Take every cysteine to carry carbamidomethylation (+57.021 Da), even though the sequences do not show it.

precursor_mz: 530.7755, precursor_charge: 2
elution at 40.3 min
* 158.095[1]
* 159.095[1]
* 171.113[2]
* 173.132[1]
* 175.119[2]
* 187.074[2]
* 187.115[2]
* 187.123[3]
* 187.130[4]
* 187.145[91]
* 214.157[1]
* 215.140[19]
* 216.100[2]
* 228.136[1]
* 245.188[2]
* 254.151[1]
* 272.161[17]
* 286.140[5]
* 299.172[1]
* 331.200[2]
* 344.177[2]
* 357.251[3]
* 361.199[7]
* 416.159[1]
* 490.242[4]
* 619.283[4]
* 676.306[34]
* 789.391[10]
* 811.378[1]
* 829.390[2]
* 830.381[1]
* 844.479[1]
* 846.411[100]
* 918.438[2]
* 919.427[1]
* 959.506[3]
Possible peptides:
1) TLGLGQ[+0.9840]EWR, 99%
Mass error: +1.4 ppm
Intensity explained: 88%
Bond coverage: 7 of 8
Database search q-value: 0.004
From protein: Multifunctional procollagen lysine hydroxylase and glycosyltransferase LH3 (Plod3, Q5U367)
Protein positions: 71-79
Order taken from the database: T1-L2
Peak identities: 846.411 [y7], 187.145 [a2], 676.306 [y5], 215.140 [b2], 272.161 [b3], 789.391 [y6], 361.199 [y2], 490.242 [y3], 619.283 [y4], 175.119 [y1], 171.113 [internal-LG], 344.177 [y2-NH3], 829.390 [y7-NH3], 158.095 [y1-NH3], 254.151 [b3-H2O], 228.136 [internal-GLG]

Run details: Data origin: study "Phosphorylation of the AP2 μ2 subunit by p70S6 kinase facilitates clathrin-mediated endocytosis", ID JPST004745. Derived from Rattus rattus. Sample details: treatment: vehicle (DMSO). Digestion was done with trypsin. The spectra come from LTQ Orbitrap Elite, and fragmentation was by HCD.